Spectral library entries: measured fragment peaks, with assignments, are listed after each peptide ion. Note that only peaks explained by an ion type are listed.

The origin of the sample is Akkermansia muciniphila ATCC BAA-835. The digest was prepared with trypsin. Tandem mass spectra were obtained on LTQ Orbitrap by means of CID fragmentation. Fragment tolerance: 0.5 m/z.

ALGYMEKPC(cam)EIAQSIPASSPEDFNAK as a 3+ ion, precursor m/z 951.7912
'581.97','11.3' "y11++" / '746.40','4.3' "b13++" / '780.80','8.3' "b14-H2O++" / '790.27','6.5' "b14++" / '793.19','3.3' "b7" / '820.25','7.0' "y7" / '821.27','2.2' "y7 13C" / '828.73','4.0' "y16-H2O++" /
'837.36','92.2' "b15-H2O++" / '846.39','69.3' "b15++" / '930.16','3.4' "b17++" / '994.32','4.2' "y9" / '1008.31','4.5' "b19-H2O++" / '1017.86','4.7' "b19++" / '1162.42','100.0' "y11" / '1163.52','26.5' "y11 13C" /
'1261.54','3.0' "b23++" / '1362.48','1.6' "y13" / '1363.29','1.5' "y13 13C"
Estimated probability: 0.98

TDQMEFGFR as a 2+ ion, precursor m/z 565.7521
'175.19','9.5' "y1" / '217.03','15.4' "b2" / '322.21','15.1' "y2" / '345.09','27.5' "b3" / '379.23','57.3' "y3" / '457.58','100.0' "y7++" / '476.07','20.9' "b4" / '526.16','62.4' "y4" /
'556.74','31.4' "precursor-H2O++" / '605.02','33.9' "b5" / '655.31','58.2' "y5" / '734.30','18.5' "b6-H2O" / '752.29','33.0' "b6" / '753.23','4.1' "b6 13C" / '768.37','5.9' "y6-H2O" / '786.39','83.4' "y6" /
'809.30','7.4' "b7" / '897.43','8.8' "y7-NH3" / '914.51','47.6' "y7" / '938.41','5.6' "b8-H2O" / '956.14','21.9' "b8"
Estimated probability: 0.99

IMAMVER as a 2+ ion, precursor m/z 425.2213
'216.94','33.7' "a2" / '244.85','38.5' "b2" / '304.23','4.9' "y2" / '315.84','10.7' "b3" / '403.39','7.6' "y3" / '534.23','11.4' "y4" / '535.34','2.6' "y4 13C" / '546.32','15.5' "b5" /
'547.26','6.7' "b5 13C" / '605.30','100.0' "y5" / '736.20','9.1' "y6"
Estimated probability: 0.99

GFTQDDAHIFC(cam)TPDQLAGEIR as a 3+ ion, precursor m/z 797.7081
'474.19','24.3' "y4" / '630.50','27.6' "y11++" / '697.18','52.2' "b12++" / '703.71','43.2' "y12++" / '923.92','21.7' "b16++" / '959.63','100.0' "b17++" / '1043.47','46.1' "y18++ or b19-H2O++" / '1052.29','59.8' "b19++" /
'1099.38','42.1' "y10"
Estimated probability: 0.99

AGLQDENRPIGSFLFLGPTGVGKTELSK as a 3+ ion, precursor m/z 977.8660
'577.37','8.3' "y5" / '644.02','9.5' "y13++" / '693.40','10.5' "b13++" / '717.43','13.4' "y14++" / '750.04','24.1' "b14++" / '762.32','17.4' "y7" / '814.47','19.8' "b15-H2O++" / '823.50','42.9' "b15++" /
'847.50','7.0' "y16++" / '861.44','14.0' "y8" / '884.23','7.5' "b8" / '908.21','11.5' "b17++" / '918.44','13.0' "y9" / '1027.13','7.4' "b20-H2O++" / '1094.50','16.4' "b10" / '1116.45','100.0' "y11" /
'1117.47','32.7' "y11 13C" / '1155.53','9.1' "y12-H2O" / '1159.74','6.8' "y22++" / '1173.52','92.3' "y12" / '1174.57','46.0' "y12 13C" / '1224.08','7.2' "y23++" / '1281.96','11.0' "y24++" / '1286.68','27.4' "y13" /
'1287.59','16.3' "y13 13C" / '1293.25','40.1' "b25++" / '1349.66','20.7' "b26++" / '1393.04','8.6' "b27++ or y26-H2O++" / '1402.29','11.0' "y26++" / '1498.48','13.5' "b14" / '1645.63','19.3' "b15" / '1758.77','39.5' "b16" /
'1759.82','8.6' "b16 13C" / '1815.63','23.7' "b17" / '1816.61','8.9' "b17 13C"
Estimated probability: 0.90

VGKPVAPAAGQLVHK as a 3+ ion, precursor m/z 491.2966
'284.22','6.2' "y2" / '360.63','14.5' "b8++" / '382.03','16.5' "b4" / '424.86','8.8' "b10++" / '460.51','42.6' "y9++" / '463.26','14.6' "b5-H2O" / '496.29','8.1' "y4 or y10++" / '552.14','7.4' "b6" /
'594.39','67.6' "y12++" / '595.12','31.7' "b13++" / '658.46','9.3' "y13++" / '663.74','100.0' "b14++" / '681.34','26.6' "y6" / '720.23','11.0' "b8" / '752.18','47.1' "y7" / '791.59','6.1' "b9" /
'920.53','19.7' "y9"
Estimated probability: 0.99